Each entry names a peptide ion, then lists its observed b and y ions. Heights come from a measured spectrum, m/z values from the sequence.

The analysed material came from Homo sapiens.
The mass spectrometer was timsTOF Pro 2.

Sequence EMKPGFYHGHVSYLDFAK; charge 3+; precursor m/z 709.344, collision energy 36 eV
365.218	12	y3
480.245	33	y4
593.329	33	y5
637.320	52	y11(2+)
642.303	50	b11(2+)
685.819	76	b12(2+)
756.393	100	y6
792.386	72	y13(2+)
820.896	90	y14(2+)
843.425	68	y7
869.423	98	y15(2+)
881.406	36	b15(2+)
942.493	36	y8
990.459	14	b17(2+)
1079.552	27	y9

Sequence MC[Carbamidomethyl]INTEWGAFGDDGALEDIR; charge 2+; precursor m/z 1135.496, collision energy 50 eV
288.203	100	y2
292.078	69	b2
403.230	57	y3
405.162	73	b3
519.205	79	b4
532.273	98	y4
620.253	84	b5
645.357	83	y5
716.394	50	y6
749.296	61	b6
773.415	62	y7
992.396	35	b8
1003.469	39	y9
1060.491	52	y10
1063.434	31	b9
1207.559	53	y11
1210.502	50	b10
1278.596	59	y12
1335.618	93	y13
1382.550	71	b12
1521.697	43	y14

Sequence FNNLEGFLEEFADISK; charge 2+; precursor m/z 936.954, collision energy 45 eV
376.162	85	b3
489.246	85	b4
618.288	93	b5
680.361	48	y6
809.404	100	y7
822.378	42	b7
938.447	48	y8
1051.531	87	y9
1255.620	54	y11
1384.663	46	y12

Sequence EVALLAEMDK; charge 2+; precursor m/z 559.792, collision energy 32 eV
393.180	34	y3
593.260	100	y5
706.344	80	y6
819.428	21	y7
857.444	46	b8
890.465	29	y8